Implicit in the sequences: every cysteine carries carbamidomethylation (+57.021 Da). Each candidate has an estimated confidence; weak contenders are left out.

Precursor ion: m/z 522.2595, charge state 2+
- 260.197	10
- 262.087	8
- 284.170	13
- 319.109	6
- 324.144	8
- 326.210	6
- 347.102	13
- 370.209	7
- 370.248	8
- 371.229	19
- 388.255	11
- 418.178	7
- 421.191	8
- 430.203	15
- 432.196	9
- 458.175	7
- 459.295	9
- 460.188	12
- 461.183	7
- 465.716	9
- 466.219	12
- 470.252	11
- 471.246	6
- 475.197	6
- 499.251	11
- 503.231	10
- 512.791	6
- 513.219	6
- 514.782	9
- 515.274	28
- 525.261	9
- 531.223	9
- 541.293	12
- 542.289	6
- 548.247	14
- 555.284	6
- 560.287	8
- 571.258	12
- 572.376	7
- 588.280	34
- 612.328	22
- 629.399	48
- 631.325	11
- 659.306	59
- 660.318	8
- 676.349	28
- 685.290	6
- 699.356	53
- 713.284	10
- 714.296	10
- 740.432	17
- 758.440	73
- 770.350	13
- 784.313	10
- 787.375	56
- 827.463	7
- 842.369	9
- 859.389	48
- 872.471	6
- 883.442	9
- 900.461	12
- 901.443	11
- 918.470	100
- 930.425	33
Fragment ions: 699.356 (y6); 859.389 (y7); 930.425 (y8); 612.328 (y5); 430.203 (y7++); 284.170 (y2); 541.293 (y4); 466.219 (internal AAWH); 470.252 (y3); 503.231 (b5); 432.196 (b4); 465.716 (y8++); 842.369 (y7-NH3); 421.191 (y7-H2O++); 319.109 (internal ACS)
Peptide: LACSAAWHK [confident]
Mods: only the fixed ones
Formula: C46H70N14O12S
Error: +2.5 ppm
Matched intensity: 25%
Bond coverage: 7 of 8
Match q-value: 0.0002
From protein: LIM zinc-binding domain-containing protein (BJG266_LOCUS716, A0A819MH52)
Location: 25-33
Precursor neutral mass: 1042.504 Da
Order not shown by the fragments: H8-K9

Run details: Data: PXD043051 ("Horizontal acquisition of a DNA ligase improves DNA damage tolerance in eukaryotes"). Organism of origin: Adineta vaga. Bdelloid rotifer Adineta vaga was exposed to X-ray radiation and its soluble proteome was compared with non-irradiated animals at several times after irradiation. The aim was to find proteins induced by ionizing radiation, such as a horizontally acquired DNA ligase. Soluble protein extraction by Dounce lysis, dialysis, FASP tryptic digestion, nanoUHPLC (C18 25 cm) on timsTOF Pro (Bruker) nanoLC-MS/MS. Recorded for this sample: material: whole animal soluble protein extract. The proteins underwent trypsin digestion. Run on timsTOF Pro.